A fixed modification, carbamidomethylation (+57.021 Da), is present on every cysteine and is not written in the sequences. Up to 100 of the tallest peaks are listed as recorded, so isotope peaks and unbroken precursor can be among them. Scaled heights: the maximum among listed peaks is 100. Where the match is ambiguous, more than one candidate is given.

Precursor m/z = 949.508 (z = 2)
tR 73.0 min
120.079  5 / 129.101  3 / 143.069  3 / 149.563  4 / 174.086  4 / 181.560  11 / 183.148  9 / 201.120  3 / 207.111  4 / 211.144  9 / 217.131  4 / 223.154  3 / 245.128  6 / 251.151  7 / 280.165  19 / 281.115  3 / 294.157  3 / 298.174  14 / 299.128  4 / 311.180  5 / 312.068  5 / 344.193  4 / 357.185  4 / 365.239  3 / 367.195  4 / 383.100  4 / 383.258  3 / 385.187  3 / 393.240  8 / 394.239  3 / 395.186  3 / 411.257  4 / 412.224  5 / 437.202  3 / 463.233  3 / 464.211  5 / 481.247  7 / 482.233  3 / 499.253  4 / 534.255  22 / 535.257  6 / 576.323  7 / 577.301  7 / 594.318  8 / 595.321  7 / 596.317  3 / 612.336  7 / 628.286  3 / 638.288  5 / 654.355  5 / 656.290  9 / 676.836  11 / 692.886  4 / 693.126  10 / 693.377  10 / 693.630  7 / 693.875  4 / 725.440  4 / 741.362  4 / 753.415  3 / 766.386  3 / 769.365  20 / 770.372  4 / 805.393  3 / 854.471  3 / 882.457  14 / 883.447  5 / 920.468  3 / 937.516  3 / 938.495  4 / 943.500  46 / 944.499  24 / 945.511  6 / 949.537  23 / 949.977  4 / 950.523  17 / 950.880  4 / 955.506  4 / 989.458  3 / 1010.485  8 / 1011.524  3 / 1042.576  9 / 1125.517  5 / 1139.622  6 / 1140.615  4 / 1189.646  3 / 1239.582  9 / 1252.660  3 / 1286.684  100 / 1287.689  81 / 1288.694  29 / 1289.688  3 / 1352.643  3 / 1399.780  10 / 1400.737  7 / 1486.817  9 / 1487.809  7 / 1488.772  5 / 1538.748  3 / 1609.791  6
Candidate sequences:
#1 NSPLSLPFVPGRVPPSSF	secure
Formula: C89H136N22O24
Monoisotopic mass: 1897.0098 Da
Share of listed intensity explained: 48%
Bonds covered: 8 of 17
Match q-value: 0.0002
Protein's organism: Homo sapiens
Observed mass: 1897.001 Da
Fragment ions: 1286.684 y12; 1287.689 y12 isotope; 943.500 y9; 1288.694 y12 2nd isotope; 944.499 y9 isotope; 534.255 y5; 1399.780 y13; 1042.576 y10; 1486.817 y14; 594.318 b6-H2O; 481.247 b5-H2O; 1487.809 y14 isotope; 612.336 b6; 535.257 y5 isotope; 412.224 b4; 120.079 imm F; 938.495 b9-NH3; 955.506 b9; 174.086 a2; 499.253 b5; 937.516 b9-H2O; 1189.646 y11; 1289.688 y12 3rd isotope; 482.233 b5-NH3; 437.202 y4; 395.186 b4-NH3

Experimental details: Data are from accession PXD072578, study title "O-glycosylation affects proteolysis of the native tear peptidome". Derived from Homo sapiens. The peptides went into the measurement without being digested by a protease. The mass spectrometer used was Orbitrap Eclipse, with HCD as the fragmentation method.